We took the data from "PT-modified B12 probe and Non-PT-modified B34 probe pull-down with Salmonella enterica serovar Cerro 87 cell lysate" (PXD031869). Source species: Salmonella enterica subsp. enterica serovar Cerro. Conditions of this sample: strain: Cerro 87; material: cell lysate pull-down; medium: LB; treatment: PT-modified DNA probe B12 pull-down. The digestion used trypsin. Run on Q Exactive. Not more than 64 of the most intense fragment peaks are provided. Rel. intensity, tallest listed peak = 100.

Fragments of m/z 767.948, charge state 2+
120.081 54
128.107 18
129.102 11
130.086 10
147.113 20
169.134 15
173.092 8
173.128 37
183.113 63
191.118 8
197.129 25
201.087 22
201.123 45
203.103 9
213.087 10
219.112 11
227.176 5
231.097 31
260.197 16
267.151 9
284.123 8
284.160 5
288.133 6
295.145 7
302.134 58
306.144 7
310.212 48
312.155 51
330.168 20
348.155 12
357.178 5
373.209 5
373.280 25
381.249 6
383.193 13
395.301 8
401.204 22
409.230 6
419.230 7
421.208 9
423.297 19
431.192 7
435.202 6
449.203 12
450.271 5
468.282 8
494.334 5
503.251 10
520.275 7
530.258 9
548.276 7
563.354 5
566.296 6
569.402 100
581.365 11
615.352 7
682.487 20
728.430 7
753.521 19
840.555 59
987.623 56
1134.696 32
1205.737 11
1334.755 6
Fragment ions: F immonium at 120.081, y1-H2O+ at 129.102, y1-NH3+ at 130.086, y1+ at 147.113, internal PV-CO at 169.134, internal EA-CO at 173.092, a2+ at 173.128, b2-H2O+ at 183.113, internal AF-CO at 191.118, internal PV at 197.129, internal EA at 201.087, b2+ at 201.123, internal TE-CO at 203.103, internal TE-H2O at 213.087, internal AF at 219.112, internal LL at 227.176, internal TE at 231.097, y2+ at 260.197, internal FF-CO at 267.151, internal TEA-H2O at 284.123, internal FSA-H2O at 288.133, internal FF at 295.145, internal TEA at 302.134, internal FSA at 306.144, internal LPV at 310.212, b3-H2O+ at 312.155, b3+ at 330.168, internal EAF at 348.155, a4+ at 373.209, y3+ at 373.280, internal ALPV at 381.249, b4-H2O+ at 383.193, b4+ at 401.204, internal FSAL at 419.230, internal LPVL at 423.297, internal TEAF at 449.203, a5+ at 520.275, b5-H2O+ at 530.258, b5+ at 548.276, y5+ at 569.402, y6+ at 682.487, y7+ at 753.521, y8+ at 840.555, y9+ at 987.623, y10+ at 1134.696, y11+ at 1205.737, y12+ at 1334.755
Top candidate: VTEAFFSALPVLLK
Probability correct: 99%
PTMs: none
Monoisotopic mass: 1533.8807 Da
Matched intensity: 89%
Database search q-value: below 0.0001
Order not fixed by the main ion series: V1-T2, P10-V11